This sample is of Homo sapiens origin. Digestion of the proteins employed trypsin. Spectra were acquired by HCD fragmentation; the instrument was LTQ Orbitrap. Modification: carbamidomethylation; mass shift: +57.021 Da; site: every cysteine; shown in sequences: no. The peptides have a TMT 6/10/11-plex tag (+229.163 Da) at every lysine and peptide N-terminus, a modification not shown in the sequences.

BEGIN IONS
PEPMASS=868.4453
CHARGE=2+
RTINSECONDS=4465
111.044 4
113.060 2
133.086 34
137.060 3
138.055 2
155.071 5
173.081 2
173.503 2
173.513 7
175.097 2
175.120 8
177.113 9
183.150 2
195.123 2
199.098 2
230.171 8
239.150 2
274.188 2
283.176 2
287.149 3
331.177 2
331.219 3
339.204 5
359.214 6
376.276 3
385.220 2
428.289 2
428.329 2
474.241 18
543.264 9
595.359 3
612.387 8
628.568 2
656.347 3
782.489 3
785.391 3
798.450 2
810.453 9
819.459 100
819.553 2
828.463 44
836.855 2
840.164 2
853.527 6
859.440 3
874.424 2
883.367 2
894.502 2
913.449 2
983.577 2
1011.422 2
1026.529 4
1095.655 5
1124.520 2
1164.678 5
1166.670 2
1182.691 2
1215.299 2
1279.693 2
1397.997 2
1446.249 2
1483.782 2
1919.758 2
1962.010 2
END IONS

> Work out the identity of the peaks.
[(175.120, "y1 +R"), (274.188, "y2 +V"), (612.387, "y5 +PLQ"), (782.489, "y7 +GL"), (853.527, "y8 +A"), (1095.655, "y10 +LE"), (359.214, "b1 +E"), (474.241, "b2 +D"), (883.367, "b5 +S(+79.97)LE"), (1011.422, "b7 +AG"), (1124.520, "b8 +L"), (385.220, "y3-NH3"), (595.359, "y5-NH3"), (1164.678, "y11-H3PO4"), (1279.693, "y12-H3PO4"), (543.264, "b3-H3PO4"), (656.347, "b4-H3PO4"), (785.391, "b5-H3PO4"), (913.449, "b7-H3PO4"), (1026.529, "b8-H3PO4"), (331.219, "a1"), (819.459, "p-H3PO4 2+"), (859.440, "p-H2O 2+"), (339.204, "internal PLQ"), (230.171, "intact tag")]

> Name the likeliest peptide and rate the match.
EDS(+79.97)LEAGLPLQVR (confidence 99%)

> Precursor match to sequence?
The expected m/z is 868.4451, making the error +0.2 ppm.

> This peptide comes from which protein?
Chromogranin-A (CHGA, P10645), residues 400 to 412.

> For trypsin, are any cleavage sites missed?
No missed sites.

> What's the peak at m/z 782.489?
The m/z 782.489 peak is y7, meaning the last 7 residues (GLPLQVR), charge 1+.